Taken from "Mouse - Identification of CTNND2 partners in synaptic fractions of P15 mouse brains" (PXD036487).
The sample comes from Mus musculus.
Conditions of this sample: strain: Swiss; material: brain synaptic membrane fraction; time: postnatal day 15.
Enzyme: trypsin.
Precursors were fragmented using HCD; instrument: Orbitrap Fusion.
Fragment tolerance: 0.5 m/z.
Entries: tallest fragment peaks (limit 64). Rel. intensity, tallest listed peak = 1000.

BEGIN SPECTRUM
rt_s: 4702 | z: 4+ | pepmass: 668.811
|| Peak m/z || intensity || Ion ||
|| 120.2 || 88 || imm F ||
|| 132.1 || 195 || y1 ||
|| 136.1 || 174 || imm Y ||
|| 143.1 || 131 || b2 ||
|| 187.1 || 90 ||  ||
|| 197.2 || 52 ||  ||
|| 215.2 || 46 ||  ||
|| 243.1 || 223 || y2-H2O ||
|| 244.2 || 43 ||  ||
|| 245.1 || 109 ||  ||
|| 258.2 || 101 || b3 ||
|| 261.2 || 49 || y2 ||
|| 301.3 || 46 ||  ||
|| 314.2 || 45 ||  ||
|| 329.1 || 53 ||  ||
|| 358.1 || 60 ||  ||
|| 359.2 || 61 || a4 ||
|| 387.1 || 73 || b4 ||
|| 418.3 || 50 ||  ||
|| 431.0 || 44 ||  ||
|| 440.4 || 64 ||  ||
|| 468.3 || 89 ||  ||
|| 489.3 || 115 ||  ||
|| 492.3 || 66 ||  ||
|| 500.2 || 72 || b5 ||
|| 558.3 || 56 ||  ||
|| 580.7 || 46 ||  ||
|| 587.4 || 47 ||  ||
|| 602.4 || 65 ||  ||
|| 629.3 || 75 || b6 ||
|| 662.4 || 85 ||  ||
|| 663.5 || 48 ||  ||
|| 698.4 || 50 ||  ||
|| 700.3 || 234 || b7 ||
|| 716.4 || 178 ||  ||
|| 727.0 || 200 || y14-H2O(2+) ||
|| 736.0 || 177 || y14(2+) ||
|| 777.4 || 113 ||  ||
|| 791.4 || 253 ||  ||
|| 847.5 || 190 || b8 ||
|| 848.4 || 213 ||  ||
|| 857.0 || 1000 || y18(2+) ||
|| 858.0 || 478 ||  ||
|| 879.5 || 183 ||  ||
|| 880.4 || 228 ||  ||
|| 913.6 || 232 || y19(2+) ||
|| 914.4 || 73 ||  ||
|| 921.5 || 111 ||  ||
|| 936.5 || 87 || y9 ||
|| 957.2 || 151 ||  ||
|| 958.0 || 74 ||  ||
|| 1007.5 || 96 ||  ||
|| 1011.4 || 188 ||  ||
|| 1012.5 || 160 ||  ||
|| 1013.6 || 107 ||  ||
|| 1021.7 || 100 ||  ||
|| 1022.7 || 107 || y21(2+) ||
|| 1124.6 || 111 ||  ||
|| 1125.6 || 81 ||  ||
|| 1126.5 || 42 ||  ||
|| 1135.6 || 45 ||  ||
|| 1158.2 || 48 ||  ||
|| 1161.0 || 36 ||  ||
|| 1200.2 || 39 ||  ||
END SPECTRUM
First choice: AADELEAFLGGGAPGSRHPGGGDYEEL 90%
Modified residues: none | Bond coverage: 12 of 26 | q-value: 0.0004 | Organism: Mus musculus | Measured neutral mass: 2671.215 Da | Residues whose order the peaks leave open: G10-A13, P14-H18, P19-E25